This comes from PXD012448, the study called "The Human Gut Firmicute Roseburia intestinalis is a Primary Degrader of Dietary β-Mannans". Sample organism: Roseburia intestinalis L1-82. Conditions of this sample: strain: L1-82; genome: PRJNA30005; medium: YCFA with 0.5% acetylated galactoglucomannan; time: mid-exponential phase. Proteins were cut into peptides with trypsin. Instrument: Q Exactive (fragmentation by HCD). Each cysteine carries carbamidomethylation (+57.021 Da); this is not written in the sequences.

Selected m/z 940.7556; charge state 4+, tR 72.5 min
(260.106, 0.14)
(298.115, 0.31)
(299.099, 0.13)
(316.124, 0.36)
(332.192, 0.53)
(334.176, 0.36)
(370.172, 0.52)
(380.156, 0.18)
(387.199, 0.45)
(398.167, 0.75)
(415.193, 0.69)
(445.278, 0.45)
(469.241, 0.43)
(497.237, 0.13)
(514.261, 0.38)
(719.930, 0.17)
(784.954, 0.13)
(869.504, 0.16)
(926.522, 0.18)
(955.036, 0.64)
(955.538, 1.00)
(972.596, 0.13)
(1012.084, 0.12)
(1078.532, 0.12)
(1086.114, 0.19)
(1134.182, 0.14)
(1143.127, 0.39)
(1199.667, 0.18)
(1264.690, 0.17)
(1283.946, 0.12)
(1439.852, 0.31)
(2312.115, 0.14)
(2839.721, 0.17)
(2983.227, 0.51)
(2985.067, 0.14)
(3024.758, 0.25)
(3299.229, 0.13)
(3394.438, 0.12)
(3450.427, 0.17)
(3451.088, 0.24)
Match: GGSNVVGYLMQKEIDFLGNAVENPVRPFVAILGGAK
Est. probability: 90%
Modifications: none
Calculated mass: 3758.9818 Da
Matched intensity: 59%
Bonds covered: 10 of 35
Source protein: Phosphoglycerate kinase (pgk, C7GDN2)
Location: 172-207
Species: Roseburia intestinalis
Neutral mass: 3758.993 Da
Annotation: 332.192 [y4], 445.278 [y5], 972.596 [y10], 719.930 [y14++], 869.504 [y17++], 926.522 [y18++], 955.036 [y19++], 316.124 [b4], 415.193 [b5], 514.261 [b6], 298.115 [b4-H2O], 299.099 [b4-NH3], 398.167 [b5-NH3], 497.237 [b6-NH3], 387.199 [a5], 260.106 [internal-MQ], 334.176 [internal-GYL], 955.538 [y19++ isotope]